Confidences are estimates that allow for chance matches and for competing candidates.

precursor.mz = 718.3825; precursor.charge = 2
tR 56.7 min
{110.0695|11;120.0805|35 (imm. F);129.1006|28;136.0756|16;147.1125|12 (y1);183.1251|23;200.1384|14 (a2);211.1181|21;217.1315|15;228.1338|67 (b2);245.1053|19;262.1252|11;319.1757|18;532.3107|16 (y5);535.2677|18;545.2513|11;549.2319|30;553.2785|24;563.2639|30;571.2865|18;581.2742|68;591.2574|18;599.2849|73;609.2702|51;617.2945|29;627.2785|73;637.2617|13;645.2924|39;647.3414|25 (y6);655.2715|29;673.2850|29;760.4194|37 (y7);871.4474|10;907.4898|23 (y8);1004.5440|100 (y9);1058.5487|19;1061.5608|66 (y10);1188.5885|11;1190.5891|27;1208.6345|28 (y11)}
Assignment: LNFGPFLDNVTAK
Posterior probability: 99%
Not ruled out: n/a
Modifications: none | Formula: C67H102N16O19 | Calculated mass: 1434.7507 Da | Precursor mass error: -0.2 ppm | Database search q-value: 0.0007 | Order not shown by the fragments: L1-N2, N9-A12

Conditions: The proteins underwent trypsin digestion.